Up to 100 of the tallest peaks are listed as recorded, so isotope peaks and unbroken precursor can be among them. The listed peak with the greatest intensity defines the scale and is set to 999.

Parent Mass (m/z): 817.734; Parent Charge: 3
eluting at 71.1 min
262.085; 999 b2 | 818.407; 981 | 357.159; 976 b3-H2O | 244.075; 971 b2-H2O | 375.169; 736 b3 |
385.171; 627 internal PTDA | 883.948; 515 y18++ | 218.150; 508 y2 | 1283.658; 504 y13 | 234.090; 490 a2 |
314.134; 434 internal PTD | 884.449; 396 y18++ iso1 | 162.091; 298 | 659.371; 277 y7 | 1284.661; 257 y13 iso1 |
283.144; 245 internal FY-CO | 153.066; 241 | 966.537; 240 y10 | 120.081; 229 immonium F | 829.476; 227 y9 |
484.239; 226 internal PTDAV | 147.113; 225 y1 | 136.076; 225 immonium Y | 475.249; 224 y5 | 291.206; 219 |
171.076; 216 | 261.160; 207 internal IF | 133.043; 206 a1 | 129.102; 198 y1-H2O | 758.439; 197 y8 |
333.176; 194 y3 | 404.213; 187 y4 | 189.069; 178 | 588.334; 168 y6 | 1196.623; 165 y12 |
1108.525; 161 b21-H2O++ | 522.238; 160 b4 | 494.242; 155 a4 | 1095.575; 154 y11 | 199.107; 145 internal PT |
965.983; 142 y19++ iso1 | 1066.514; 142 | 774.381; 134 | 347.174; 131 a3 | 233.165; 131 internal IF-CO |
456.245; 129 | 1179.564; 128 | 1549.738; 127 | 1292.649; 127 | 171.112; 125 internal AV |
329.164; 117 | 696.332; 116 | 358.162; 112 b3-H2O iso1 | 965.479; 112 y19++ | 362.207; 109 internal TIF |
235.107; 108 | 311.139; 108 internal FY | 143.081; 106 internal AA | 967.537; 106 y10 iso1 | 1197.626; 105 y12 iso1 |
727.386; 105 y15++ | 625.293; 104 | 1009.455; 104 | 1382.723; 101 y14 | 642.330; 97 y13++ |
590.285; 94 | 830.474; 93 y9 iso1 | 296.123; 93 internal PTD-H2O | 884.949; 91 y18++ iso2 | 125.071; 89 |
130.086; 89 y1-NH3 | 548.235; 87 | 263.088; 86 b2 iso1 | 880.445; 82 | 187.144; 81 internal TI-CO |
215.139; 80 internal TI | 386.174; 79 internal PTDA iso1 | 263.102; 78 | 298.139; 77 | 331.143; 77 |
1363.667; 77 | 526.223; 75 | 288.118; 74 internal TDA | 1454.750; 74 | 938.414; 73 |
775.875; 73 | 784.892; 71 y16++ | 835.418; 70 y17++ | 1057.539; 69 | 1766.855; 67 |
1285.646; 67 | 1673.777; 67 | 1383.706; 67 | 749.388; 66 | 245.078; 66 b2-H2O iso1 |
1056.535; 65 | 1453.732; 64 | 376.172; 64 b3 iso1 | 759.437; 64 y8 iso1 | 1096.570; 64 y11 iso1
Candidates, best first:
#1 C[Carbamidomethyl]TIFYPTDAVSTEHAVALAAN[Deamidated]AK	0.99
Calculated monoisotopic mass: 2450.1788 Da
Protein match: Transketolase-like protein 1 (TKTL1, P51854)
Position in protein: 417-439
Protein's organism: Homo sapiens
Precursor neutral mass: 2450.180 Da

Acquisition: The sample is from Homo sapiens. Proteins were cut into peptides with trypsin. Fragmentation by HCD.